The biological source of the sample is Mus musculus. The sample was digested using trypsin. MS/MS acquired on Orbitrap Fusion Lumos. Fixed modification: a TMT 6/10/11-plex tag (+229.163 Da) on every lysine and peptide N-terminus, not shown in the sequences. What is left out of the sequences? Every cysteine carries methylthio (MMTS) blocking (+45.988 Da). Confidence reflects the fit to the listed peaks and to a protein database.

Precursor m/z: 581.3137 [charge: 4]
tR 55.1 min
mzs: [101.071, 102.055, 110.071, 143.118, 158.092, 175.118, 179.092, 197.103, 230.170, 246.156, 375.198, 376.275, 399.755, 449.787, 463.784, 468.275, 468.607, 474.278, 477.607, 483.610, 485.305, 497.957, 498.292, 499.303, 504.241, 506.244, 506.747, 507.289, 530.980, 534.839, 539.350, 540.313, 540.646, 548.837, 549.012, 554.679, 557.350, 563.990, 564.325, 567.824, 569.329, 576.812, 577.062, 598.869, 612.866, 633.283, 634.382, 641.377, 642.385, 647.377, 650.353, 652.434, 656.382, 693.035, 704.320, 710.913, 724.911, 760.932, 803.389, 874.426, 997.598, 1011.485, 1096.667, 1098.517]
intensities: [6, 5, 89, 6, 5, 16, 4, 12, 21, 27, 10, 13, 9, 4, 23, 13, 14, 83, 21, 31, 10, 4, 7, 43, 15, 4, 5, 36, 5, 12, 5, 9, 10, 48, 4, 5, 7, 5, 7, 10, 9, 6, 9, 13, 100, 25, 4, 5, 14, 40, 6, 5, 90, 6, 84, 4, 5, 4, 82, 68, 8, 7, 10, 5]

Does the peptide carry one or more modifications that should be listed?
Modifications to report: none.

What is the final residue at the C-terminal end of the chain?
Arginine [R].

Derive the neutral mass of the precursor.
The calculation (m/z − 1.00728) × 4 returns 2321.226 Da.

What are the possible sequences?
LRGIEQAVQSHAVAEEEAR
Reliability: 0.99
Next best: nothing close

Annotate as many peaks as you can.
101.071 (immonium Q) | 102.055 (immonium E) | 110.071 (immonium H) | 158.092 (y1-NH3) | 175.118 (y1) | 230.170 (cleaved tag) | 246.156 (y2) | 375.198 (y3) | 399.755 (b5++) | 463.784 (b6++) | 483.610 (b11+++) | 499.303 (b7++) | 504.241 (y4) | 506.244 (y9++) | 506.747 (y9++ M+1) | 507.289 (b12+++) | 539.350 (b3-NH3) | 540.313 (b13+++) | 540.646 (b13+++ M+1) | 548.837 (b8++) | 563.990 (b14+++) | 564.325 (b14+++ M+1) | 576.812 (precursor-H2O++++) | 577.062 (precursor-NH3++++) | 612.866 (b9++) | 633.283 (y5) | 647.377 (b10-H2O++) | 652.434 (b4-NH3) | 656.382 (b10++) | 693.035 (b17+++) | 704.320 (y6) | 724.911 (b11++) | 803.389 (y7) | 874.426 (y8) | 997.598 (b7) | 1011.485 (y9) | 1096.667 (b8) | 1098.517 (y10)

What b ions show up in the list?
b5, b6, b7, b8, b9, b10, b11, b12, b13, b14 and b17.